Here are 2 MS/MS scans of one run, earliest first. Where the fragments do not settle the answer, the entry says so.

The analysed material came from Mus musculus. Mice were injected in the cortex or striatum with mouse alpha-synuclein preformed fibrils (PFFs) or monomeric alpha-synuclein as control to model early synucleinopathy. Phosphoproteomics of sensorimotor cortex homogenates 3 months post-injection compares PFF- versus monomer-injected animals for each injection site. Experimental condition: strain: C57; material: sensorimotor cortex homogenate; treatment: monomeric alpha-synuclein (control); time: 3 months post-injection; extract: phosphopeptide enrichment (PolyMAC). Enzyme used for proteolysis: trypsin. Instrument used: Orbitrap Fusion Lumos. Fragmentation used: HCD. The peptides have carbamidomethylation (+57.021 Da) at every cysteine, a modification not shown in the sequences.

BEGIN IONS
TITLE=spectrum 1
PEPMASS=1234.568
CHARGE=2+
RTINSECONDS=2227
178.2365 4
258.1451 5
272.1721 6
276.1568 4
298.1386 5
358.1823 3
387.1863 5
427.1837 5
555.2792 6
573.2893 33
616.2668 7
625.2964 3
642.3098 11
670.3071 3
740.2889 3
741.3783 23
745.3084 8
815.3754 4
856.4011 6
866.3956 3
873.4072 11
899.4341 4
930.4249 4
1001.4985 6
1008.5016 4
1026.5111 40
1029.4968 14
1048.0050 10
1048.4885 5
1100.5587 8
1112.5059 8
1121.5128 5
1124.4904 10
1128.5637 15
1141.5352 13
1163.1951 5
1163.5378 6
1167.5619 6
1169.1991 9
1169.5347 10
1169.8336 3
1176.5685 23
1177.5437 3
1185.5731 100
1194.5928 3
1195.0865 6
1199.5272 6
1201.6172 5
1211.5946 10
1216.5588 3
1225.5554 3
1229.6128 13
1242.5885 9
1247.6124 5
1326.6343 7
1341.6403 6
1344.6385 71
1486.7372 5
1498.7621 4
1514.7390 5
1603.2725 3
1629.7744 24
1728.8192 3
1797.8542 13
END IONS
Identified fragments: {"y2-18": 258.1451, "y2": 276.1568, "internal-PAE": 298.1386, "b4": 358.1823, "y3-18": 387.1863, "internal-PAEE": 427.1837, "y5-18": 555.2792, "y5": 573.2893, "b6": 616.2668, "y6-98": 642.3098, "y6": 740.2889, "y7-98": 741.3783, "b7": 745.3084, "b16^2": 815.3754, "y8-98": 856.4011, "b8": 873.4072, "b18-98^2": 899.4341, "b9": 930.4249, "a10": 1001.4985, "y10-98": 1026.5111, "b10": 1029.4968, "b21-98^2": 1048.0050, "b22-98^2": 1112.5059, "y10": 1124.4904, "b11": 1128.5637, "y11-98": 1141.5352, "p-98^2": 1185.5731, "a12": 1201.6172, "b12-18": 1211.5946, "p-18^2": 1225.5554, "b12": 1229.6128, "y12-98": 1242.5885, "b13-18": 1326.6343, "y13-98": 1341.6403, "b13": 1344.6385, "b15": 1514.7390, "b16": 1629.7744, "b17": 1728.8192, "b18-98": 1797.8542}
Call: GSGREEEKGVVTN(deam)GLDVS(ph)PAEEK
Reliability: 0.90
Close rivals: none close
Modifications: deamidation on N13 and phosphorylation on S18; Intensity explained: 79%; Protein match: Neurofilament medium polypeptide (Nefm, P08553); Location: 752-774

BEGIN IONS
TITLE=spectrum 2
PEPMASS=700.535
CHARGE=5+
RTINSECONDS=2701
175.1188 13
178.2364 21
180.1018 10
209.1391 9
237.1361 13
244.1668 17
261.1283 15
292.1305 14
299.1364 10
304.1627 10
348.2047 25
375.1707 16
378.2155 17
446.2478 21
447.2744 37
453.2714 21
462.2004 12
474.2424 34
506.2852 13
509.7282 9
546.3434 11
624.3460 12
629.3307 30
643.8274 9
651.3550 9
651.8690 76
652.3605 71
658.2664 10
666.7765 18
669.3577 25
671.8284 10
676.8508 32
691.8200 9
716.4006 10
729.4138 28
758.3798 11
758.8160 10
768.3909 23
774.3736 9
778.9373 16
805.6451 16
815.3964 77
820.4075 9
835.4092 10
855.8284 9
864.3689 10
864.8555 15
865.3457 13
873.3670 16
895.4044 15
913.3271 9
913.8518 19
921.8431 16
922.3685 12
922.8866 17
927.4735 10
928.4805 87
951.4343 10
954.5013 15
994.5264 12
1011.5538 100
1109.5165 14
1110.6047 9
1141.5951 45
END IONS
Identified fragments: {"y2": 244.1668, "internal-PSN": 299.1364, "internal-PIH": 348.2047, "internal-VPIH": 447.2744, "y9^2": 506.2852, "y11^2": 624.3460, "b11-98^2": 666.7765, "y6": 716.4006, "y13^2": 729.4138, "b13-98^2": 758.8160, "b6": 774.3736, "y14^2": 778.9373, "b14-18^2": 855.8284, "b15-17^2": 913.3271, "b15^2": 921.8431, "y9-17": 994.5264, "y9": 1011.5538}
Call: QMSDRRENDMS(ph)PSNNVVPIHVPPTTENKPK via the M+1 peak
Reliability: 0.40
Close rivals: QMSDRRENDMS(ph)PSNN(deam)VVPIHVPPTTENKPK (0.20); QMSDRRENDMS(ph)PSN(deam)NVVPIHVPPTTENKPK (0.15); QMSDRREN(deam)DMS(ph)PSNNVVPIHVPPTTENKPK (0.05)
The extra dalton could be deamidation or an isotope peak.